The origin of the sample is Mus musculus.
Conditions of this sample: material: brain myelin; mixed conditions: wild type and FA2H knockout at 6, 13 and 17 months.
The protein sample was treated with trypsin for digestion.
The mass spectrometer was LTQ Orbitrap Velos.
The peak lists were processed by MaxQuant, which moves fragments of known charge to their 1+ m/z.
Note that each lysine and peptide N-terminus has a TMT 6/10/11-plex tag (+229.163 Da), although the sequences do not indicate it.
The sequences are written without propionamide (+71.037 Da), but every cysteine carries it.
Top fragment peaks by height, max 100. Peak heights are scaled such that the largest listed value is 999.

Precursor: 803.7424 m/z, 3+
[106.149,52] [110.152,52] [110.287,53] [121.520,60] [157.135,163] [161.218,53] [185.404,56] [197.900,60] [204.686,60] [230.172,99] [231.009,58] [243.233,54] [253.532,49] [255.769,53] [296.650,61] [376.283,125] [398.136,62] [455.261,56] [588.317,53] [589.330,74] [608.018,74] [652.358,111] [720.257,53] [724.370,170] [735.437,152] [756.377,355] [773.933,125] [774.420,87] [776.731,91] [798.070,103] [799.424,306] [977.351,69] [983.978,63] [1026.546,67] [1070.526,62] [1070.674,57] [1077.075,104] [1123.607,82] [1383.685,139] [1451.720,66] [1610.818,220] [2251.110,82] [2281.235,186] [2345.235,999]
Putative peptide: KM(+15.99)EMEMEQVFEM(+15.99)K [low, 50%]; or KMEM(+15.99)EMEQVFEM(+15.99)K [low, 45%]
The doubt is over which residue is modified.
Protein match: Septin-7 (Septin7, O55131); Protein positions: 351-363; Precursor neutral mass: 2408.205 Da
Assignments for the leading candidate: {"756.377": "b8^2", "799.424": "y4", "1610.818": "b9", "1383.685": "b7", "376.283": "y1", "652.358": "y3", "798.070": "precursor-NH3^3", "230.172": "whole tag", "1123.607": "b5", "1026.546": "y6"}